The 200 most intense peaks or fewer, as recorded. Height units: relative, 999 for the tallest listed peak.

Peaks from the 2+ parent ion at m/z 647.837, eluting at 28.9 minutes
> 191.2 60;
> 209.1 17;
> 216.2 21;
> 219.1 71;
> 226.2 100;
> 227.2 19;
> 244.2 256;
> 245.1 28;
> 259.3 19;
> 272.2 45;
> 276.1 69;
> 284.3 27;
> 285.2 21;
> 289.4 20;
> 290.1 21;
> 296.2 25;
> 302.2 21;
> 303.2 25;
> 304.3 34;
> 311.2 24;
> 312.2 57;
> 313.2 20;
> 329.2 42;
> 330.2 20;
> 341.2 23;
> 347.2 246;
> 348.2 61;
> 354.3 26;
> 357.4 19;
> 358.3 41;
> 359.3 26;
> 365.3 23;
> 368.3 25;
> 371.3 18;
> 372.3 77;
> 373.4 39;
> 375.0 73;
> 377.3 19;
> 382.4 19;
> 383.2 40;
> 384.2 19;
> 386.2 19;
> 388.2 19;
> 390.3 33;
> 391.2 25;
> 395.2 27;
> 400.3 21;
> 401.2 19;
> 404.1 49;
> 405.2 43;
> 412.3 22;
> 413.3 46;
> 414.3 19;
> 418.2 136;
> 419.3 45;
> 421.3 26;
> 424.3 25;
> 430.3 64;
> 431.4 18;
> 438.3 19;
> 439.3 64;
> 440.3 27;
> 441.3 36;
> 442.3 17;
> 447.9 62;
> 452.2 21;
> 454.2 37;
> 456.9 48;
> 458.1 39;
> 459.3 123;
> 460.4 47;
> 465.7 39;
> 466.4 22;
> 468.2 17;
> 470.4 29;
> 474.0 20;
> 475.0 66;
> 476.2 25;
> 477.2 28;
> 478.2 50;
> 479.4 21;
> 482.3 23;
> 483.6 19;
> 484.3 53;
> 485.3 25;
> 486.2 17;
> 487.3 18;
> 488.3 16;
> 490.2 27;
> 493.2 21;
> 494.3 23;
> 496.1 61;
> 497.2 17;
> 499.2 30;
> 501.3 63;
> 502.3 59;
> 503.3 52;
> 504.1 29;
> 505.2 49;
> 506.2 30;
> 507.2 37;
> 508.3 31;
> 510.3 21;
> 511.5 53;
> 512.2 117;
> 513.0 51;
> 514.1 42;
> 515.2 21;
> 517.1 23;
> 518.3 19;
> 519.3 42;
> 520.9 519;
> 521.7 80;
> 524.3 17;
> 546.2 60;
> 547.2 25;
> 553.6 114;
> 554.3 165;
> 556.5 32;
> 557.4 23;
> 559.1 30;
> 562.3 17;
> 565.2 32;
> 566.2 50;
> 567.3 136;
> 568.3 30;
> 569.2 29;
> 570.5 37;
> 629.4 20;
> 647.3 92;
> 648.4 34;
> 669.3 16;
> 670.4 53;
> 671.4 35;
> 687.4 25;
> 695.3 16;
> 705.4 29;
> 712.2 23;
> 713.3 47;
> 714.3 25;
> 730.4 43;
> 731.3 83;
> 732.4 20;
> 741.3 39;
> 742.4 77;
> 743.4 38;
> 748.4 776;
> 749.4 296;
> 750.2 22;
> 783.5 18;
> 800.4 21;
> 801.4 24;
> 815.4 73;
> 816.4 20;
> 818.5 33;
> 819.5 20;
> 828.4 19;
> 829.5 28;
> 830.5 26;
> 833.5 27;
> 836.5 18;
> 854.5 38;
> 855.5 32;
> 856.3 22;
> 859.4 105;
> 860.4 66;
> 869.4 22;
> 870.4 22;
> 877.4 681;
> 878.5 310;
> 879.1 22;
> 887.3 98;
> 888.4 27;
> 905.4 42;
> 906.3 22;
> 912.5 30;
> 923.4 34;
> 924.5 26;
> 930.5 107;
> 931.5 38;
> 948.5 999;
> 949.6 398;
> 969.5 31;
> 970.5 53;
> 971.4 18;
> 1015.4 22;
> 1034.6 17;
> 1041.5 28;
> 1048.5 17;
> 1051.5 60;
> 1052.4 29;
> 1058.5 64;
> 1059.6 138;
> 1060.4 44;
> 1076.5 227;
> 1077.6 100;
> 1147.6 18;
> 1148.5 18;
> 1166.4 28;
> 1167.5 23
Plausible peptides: {"AFQAETTSSKPK": 0.99}
Modified residues: none
Chemical formula: C56H91N15O20
Calculated mass: 1293.6565 Da
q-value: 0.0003
Source protein: Leucine--tRNA ligase (leuS, Q6MQU3)
Organism: Bdellovibrio bacteriovorus
Precursor neutral mass: 1293.659 Da
Peak annotations: {"191.2": "a2+", "219.1": "b2+", "226.2": "y2-H2O+", "244.2": "y2+", "347.2": "b3+", "372.3": "y3+", "390.3": "a4+", "418.2": "b4+", "419.3": "b4+ isotope", "441.3": "y4-H2O+", "459.3": "y4+", "460.4": "y4+ isotope", "519.3": "a5+", "546.2": "y5+", "629.4": "y6-H2O+", "730.4": "y7-H2O+", "731.3": "b7-H2O+", "748.4": "y7+", "749.4": "b7+", "750.2": "b7+ isotope", "859.4": "y8-H2O+", "877.4": "y8+", "878.5": "y8+ isotope", "905.4": "b9-H2O+", "923.4": "b9+", "924.5": "b9+ isotope", "930.5": "y9-H2O+", "948.5": "y9+", "949.6": "y9+ isotope", "1051.5": "b10+", "1052.4": "b10+ isotope", "1058.5": "y10-H2O+", "1059.6": "y10-NH3+", "1060.4": "y10-NH3+ isotope", "1076.5": "y10+", "1077.6": "y10+ isotope"}

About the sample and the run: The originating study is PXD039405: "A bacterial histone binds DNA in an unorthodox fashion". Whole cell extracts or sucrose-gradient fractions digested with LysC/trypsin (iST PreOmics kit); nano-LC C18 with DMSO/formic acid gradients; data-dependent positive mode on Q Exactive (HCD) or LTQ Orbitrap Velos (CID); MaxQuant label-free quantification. Conditions of this sample: organism: Bdellovibrio bacteriovorus; material: cells; extract: sucrose gradient top fraction (soluble cytosolic proteins); method: LTQ Orbitrap Velos, CID, 120 min stepped gradient. Proteolysis was carried out with trypsin. Peptide fragmentation: CID. Fragment tolerance: 0.5 m/z.